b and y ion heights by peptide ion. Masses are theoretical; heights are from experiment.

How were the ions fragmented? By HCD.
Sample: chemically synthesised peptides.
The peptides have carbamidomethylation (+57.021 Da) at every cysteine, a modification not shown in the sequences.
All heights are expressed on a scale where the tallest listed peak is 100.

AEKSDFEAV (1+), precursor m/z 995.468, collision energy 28
329.1819|17 [b3]
416.2140|29 [b4]
531.2409|67 [b5]
678.3093|94 [b6]
795.3883|49 [y7]
807.3519|100 [b7]
878.3890|100 [b8]

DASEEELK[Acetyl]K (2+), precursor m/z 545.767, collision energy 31
147.1128|21 [y1]
187.0713|63 [b2]
274.1034|16 [b3]
317.2183|39 [y2]
403.1460|1 [b4]
430.3024|25 [y3]
452.7347|11 [y7++]
532.1885|2 [b5]
559.3450|37 [y4]
661.2311|2 [b6]
688.3876|87 [y5]
817.4302|43 [y6]
904.4622|100 [y7]

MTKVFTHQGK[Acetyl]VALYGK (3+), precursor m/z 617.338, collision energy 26
147.1128|12 [y1]
204.1343|21 [y2]
233.0954|18 [b2]
361.1904|9 [b3]
367.1976|15 [y3]
423.2206|8 [b7++]
460.2588|14 [b4]
487.2498|19 [b8++]
503.2900|13 [y9++]
551.3188|13 [y5]
571.8195|14 [y10++]
600.8134|12 [b10++]
622.3433|18 [y11++]
685.8661|21 [b12++]
695.8775|62 [y12++]
742.4081|20 [b13++]
745.4117|100 [y13++]
809.4592|86 [y14++]
823.9398|6 [b14++]
845.4338|14 [b7]
852.4505|6 [b15++]
859.9830|54 [y15++]
877.5142|28 [y8]
1005.5728|13 [y9]

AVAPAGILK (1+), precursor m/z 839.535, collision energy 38
147.1128|24 [y1]
171.1128|42 [b2]
242.1499|28 [b3]
260.1969|37 [y2]
339.2027|100 [b4]
373.2809|9 [y3]
410.2398|36 [b5]
430.3024|24 [y4]
467.2613|25 [b6]
501.3395|6 [y5]
598.3923|48 [y6]
669.4294|16 [y7]

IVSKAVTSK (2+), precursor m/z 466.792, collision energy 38
147.1128|100 [y1]
213.1598|13 [b2]
234.1448|22 [y2]
335.1925|21 [y3]
360.7162|6 [y7++]
410.2504|9 [y8++]
434.2609|17 [y4]
505.2980|27 [y5]
720.4250|43 [y7]
819.4935|13 [y8]

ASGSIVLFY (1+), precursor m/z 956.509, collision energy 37
159.0764|45 [b2]
182.0812|16 [y1]
216.0979|14 [b3]
303.1299|100 [b4]
329.1496|52 [y2]
416.2140|59 [b5]
515.2824|20 [b6]
628.3665|2 [b7]

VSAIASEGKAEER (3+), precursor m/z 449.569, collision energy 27
175.1190|3 [y1]
187.1077|14 [b2]
258.1448|3 [b3]
304.1616|9 [y2]
345.1825|3 [y6++]
409.7038|1 [y7++]
433.2041|2 [y3]
453.2198|15 [y8++]
488.7383|46 [y9++]
504.2412|7 [y4]
545.2804|30 [y10++]
580.7990|65 [y11++]
624.3149|100 [y12++]
632.3362|2 [y5]
689.3577|11 [y6]
818.4003|5 [y7]
905.4323|12 [y8]
976.4694|14 [y9]

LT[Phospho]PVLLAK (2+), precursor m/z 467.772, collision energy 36
147.1128|53 [y1]
218.1499|72 [y2]
295.1053|24 [b2]
320.7232|35 [y6++]
331.2340|75 [y3]
444.3181|100 [y4]
543.3865|78 [y5]
604.3106|57 [b5]
640.4392|99 [y6]
788.4318|17 [b7]

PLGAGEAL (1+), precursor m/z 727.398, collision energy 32
203.1390|16 [y2]
211.1441|44 [b2]
268.1656|100 [b3]
339.2027|84 [b4]
389.2031|7 [y4]
396.2242|26 [b5]
517.2617|26 [y6]
525.2667|85 [b6]
596.3038|52 [b7]
630.3457|21 [y7]

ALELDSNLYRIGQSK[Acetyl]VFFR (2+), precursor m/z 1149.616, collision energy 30
175.1190|17 [y1]
185.1284|6 [b2]
314.1711|6 [b3]
322.1874|4 [y2]
469.2558|4 [y3]
568.3242|2 [y4]
721.8988|2 [y11++]
743.3570|2 [b7]
778.4408|2 [y12++]
825.4617|3 [y6]
835.4623|4 [y13++]
856.4411|2 [b8]
878.9783|100 [y14++]
936.4918|4 [y15++]
993.0338|17 [y16++]
1010.5418|13 [y8]
1123.6259|10 [y9]
1175.6055|5 [b10]
1288.6896|2 [b11]